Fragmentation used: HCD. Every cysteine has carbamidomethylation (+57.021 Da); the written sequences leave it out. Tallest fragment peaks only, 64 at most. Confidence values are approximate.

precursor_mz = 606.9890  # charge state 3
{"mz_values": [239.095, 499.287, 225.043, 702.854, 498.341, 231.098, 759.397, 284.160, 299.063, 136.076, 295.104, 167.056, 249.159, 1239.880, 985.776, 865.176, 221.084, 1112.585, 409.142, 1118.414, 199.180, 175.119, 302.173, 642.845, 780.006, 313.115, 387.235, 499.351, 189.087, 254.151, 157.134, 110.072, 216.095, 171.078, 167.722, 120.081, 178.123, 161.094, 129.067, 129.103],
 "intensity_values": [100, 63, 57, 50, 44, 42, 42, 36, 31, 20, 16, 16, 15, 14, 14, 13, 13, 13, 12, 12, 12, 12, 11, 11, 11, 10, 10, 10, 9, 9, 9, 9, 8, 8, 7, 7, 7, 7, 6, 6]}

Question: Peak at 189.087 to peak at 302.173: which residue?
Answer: Gap: 113.086 | Match: leucine or isoleucine (L/I) | Residue mass: 113.084

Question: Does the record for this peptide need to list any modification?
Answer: No reportable modification.

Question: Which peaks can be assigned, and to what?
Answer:
m/z 175.12: y1
m/z 498.34: y4
m/z 499.29: y8^2
m/z 1112.59: y9
m/z 702.85: y11^2
m/z 759.40: y12^2
m/z 189.09: b2
m/z 302.17: b3
m/z 171.08: b2-H2O
m/z 284.16: b3-H2O
m/z 161.09: a2
m/z 110.07: H immonium
m/z 136.08: Y immonium

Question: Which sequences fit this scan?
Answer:
1) STIIYEDPQHHPLLR | 99%

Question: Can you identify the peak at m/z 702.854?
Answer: The annotation at m/z 702.854 is y11^2, which stands for the last 11 residues (YEDPQHHPLLR), charge 2+.